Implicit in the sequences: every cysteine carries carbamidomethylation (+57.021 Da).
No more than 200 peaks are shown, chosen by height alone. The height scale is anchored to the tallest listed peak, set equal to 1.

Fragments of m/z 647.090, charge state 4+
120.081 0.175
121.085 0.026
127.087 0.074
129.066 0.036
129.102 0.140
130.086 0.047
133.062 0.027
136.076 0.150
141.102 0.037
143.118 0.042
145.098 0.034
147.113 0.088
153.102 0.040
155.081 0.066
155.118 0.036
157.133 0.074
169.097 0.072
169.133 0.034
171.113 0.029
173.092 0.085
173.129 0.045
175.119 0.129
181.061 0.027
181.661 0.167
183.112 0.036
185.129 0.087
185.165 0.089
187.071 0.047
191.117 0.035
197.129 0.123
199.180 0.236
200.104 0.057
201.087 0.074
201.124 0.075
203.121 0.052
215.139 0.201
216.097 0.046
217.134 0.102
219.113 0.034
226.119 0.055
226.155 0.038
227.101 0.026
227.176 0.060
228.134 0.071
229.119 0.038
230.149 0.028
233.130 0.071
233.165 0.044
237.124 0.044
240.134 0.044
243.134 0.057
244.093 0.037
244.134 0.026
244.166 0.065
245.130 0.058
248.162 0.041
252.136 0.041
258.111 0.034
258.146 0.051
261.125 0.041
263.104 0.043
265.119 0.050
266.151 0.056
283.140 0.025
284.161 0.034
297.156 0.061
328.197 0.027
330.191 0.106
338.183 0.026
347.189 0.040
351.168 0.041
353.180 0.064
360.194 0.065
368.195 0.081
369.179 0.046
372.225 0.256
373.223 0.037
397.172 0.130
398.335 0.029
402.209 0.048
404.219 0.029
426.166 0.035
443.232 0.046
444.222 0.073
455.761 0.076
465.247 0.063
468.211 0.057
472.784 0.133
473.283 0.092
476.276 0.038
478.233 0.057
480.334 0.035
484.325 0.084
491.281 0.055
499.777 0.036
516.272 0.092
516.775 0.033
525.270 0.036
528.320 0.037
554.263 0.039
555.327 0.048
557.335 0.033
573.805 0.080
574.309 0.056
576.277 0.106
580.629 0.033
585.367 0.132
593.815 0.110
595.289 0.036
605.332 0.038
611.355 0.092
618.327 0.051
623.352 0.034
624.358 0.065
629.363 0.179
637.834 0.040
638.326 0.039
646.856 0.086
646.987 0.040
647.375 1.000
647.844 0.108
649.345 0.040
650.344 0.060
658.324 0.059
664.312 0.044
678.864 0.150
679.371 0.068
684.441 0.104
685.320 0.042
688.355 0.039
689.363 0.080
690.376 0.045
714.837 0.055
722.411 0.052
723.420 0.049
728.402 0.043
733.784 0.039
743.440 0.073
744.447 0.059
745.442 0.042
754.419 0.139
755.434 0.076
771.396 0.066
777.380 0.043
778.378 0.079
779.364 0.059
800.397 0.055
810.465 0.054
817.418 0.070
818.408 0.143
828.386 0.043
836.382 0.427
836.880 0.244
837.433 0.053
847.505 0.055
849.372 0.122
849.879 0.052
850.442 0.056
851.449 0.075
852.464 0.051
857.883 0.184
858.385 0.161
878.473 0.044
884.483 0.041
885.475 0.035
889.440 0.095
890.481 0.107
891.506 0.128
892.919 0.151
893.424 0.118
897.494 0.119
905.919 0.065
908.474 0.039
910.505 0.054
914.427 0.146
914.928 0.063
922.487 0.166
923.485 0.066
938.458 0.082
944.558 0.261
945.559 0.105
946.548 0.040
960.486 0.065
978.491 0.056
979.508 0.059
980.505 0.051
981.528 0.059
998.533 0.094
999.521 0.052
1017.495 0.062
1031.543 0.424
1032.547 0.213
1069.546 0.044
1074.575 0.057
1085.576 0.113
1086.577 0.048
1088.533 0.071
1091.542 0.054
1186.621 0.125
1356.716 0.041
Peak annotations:
175.119  y(1)
484.325  y(4)
585.367  y(5)
684.441  y(6)
847.505  y(7)
944.558  y(8)
472.784  y(8)^2
201.087  b(2)
369.179  b(4)
818.408  b(9)
889.440  b(10)
1017.495  b(11)
351.168  b(4)-18
800.397  b(9)-18
173.092  a(2)
136.076  imm Y
473.283  y(8)^2+i
945.559  y(8)+i
Likeliest peptide: AEPAPSPPAAQPAGAAEGAPYVTPLVR
Assignment confidence: 0.90
Calculated mass: 2584.3286 Da | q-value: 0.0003 | Observed mass: 2584.331 Da
Likely also present: EIGDAVGLTSTSSVAHQLR (3+, m/z 647.68): b(2) 243.134, y(5) 624.358, y(8) 897.494, y(9) 998.533, y(10) 1085.576, y(11) 1186.621, y(13) 1356.716

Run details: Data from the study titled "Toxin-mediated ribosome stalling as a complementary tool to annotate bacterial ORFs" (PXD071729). Sampled organism(s): Mycobacterium tuberculosis H37Rv. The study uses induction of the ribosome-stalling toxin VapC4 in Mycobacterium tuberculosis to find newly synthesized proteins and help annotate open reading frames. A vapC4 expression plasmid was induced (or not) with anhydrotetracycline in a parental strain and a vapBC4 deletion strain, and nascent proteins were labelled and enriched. Protein digestion was performed with trypsin. The measurements were made on Orbitrap Eclipse.